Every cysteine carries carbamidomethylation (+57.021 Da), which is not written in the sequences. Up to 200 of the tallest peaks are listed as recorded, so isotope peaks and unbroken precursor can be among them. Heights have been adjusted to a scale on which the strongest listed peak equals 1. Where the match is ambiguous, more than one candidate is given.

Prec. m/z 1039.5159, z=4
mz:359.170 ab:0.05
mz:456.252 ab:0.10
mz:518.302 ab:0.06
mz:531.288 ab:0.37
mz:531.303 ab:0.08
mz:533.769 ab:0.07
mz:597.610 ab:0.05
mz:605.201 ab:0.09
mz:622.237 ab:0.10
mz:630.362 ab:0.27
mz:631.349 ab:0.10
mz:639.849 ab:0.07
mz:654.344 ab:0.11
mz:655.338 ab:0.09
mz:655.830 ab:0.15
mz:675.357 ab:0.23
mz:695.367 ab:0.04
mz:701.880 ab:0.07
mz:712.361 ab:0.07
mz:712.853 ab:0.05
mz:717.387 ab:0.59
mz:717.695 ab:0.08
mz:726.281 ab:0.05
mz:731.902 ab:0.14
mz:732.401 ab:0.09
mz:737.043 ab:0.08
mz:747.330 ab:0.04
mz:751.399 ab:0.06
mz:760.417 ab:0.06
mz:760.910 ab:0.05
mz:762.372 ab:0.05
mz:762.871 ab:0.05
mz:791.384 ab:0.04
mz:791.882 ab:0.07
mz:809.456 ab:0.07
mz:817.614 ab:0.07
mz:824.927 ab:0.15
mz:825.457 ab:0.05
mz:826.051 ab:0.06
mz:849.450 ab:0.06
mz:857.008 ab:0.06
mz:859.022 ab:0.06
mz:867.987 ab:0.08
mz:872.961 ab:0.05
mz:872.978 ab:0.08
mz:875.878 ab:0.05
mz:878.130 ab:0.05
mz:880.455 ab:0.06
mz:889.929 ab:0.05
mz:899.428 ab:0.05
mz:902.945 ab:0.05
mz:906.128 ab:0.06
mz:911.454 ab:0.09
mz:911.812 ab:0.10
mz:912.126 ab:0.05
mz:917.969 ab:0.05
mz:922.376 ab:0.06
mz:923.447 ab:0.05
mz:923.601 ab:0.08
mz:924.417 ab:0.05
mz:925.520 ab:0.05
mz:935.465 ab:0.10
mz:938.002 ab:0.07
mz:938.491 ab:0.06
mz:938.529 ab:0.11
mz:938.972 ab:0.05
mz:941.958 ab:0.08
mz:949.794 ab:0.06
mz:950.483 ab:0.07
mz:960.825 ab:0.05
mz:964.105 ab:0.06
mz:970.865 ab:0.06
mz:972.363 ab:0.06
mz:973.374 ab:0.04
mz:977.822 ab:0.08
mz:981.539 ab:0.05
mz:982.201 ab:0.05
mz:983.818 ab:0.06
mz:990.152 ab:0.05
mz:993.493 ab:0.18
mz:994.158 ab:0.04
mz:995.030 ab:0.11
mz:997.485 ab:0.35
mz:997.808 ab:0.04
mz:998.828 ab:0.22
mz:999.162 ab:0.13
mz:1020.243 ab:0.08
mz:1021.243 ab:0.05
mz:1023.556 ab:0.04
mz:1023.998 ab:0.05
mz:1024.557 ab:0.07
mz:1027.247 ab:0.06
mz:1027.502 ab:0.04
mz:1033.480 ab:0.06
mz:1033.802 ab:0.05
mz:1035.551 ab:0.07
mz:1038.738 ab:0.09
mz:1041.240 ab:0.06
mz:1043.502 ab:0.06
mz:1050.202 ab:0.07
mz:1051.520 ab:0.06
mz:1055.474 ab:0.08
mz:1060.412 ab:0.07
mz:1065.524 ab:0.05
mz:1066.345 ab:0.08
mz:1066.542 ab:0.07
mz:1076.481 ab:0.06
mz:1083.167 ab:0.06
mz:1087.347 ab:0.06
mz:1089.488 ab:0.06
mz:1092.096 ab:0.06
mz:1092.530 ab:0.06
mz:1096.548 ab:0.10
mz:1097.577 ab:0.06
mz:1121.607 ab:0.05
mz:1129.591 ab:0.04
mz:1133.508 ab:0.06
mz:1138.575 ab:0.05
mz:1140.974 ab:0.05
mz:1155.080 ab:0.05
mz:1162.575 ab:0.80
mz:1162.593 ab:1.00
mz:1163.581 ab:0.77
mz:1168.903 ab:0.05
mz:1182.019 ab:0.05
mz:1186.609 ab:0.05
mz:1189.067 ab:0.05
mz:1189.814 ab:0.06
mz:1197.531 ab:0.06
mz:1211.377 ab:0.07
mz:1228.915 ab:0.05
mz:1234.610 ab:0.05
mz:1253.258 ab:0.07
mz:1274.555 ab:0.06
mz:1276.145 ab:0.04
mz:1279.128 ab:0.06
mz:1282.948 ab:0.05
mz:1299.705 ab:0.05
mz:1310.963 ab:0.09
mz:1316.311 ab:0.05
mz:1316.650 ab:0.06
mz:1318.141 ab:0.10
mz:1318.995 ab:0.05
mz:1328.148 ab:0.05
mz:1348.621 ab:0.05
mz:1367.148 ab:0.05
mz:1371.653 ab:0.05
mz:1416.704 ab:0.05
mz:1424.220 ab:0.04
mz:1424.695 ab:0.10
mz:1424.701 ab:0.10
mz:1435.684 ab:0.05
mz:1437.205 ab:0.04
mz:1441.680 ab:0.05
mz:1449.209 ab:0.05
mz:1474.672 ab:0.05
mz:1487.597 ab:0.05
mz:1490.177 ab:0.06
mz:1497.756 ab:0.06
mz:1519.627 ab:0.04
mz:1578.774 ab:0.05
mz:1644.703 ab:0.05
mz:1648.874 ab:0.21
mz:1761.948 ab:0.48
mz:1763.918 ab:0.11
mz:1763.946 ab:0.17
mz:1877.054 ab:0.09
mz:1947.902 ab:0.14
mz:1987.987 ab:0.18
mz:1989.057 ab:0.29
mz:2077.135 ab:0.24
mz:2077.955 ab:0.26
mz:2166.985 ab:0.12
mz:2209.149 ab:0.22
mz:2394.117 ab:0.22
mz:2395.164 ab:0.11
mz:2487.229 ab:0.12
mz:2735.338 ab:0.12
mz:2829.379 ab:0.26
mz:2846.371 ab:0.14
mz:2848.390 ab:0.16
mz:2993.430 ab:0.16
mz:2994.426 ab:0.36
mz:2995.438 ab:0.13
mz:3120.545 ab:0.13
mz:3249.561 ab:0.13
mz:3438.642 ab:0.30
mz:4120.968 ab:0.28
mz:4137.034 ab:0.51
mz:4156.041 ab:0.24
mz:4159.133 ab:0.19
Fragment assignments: 359.17 = int. NFP | 630.36 = y5 | 655.34 = y11 2+ | 712.36 = y12 2+ | 717.39 = y6 | 762.87 = y13 2+ | 791.38 = y14 2+ | 791.88 = y14 2+ isotope | 824.93 = b16 2+ | 872.98 = b17-NH3 2+ | 880.46 = y7 | 938.00 = b18 2+ | 938.49 = b9 | 995.03 = b19 2+ | 1023.56 = b20 2+ | 1055.47 = y18 2+ | 1065.52 = y9 | 1096.55 = b21-NH3 2+ | 1162.59 = y10 | 1186.61 = b22 2+ | 1197.53 = y21 2+ | 1279.13 = b24-NH3 2+ | 1318.14 = y23 2+ | 1648.87 = b16 | 1761.95 = b17 | 1989.06 = b19 | 2166.99 = y19 | 2209.15 = b21 | 2394.12 = y21 | 2487.23 = b23 | 2829.38 = b27-NH3 | 2846.37 = b27 | 2993.43 = b28 | 2994.43 = b28 isotope | 2995.44 = b28 2nd isotope | 3438.64 = b32
Sequence: TIENPTPGKVQNALGQIINGYYDSGTNFPANYSIDVQR (85%)
Formula: C183H280N50O61
Theoretical neutral mass: 4154.0345 Da
Mass error: -0.0 ppm
Share of listed intensity explained: 31%
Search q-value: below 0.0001
Neutral mass: 4154.034 Da
Stretches of unproven order: T1-K9, V10-G15, A30-N31, I34-R38

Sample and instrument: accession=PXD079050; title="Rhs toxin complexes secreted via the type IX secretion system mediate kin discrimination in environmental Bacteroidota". The sample was taken from Chryseobacterium nematophagum. Sample conditions: material: culture supernatant (secreted proteins); genotype: wild type; time: overnight culture; extract: TCA precipitation. For digestion, trypsin was used. Tandem mass spectra were obtained on timsTOF HT.